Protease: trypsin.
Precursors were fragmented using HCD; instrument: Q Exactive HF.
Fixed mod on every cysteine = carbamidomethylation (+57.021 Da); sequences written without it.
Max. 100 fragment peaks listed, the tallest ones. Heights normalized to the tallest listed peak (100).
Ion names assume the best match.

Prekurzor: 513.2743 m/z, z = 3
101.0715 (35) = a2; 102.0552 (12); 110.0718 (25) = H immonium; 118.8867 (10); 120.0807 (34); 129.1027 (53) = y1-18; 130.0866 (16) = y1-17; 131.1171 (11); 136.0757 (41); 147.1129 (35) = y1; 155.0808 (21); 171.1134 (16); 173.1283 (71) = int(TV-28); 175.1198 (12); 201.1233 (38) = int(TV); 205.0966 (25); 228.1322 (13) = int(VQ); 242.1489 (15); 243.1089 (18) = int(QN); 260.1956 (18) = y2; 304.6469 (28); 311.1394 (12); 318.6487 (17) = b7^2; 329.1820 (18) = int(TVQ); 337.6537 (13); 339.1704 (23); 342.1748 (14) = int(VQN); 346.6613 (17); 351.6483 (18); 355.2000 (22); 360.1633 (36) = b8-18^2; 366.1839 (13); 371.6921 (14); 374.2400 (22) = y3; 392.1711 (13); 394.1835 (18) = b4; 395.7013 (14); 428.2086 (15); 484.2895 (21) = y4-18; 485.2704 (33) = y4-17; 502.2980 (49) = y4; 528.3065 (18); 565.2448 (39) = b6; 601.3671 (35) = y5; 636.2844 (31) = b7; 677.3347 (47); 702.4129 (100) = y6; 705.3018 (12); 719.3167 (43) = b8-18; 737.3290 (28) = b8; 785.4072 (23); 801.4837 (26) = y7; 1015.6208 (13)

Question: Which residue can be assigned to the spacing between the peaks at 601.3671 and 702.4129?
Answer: Peak-to-peak difference 101.0458; matches threonine (T), residue mass 101.0477.

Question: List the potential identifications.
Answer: AGQHGNATVTVQNLK
Confidence in the match: almost certain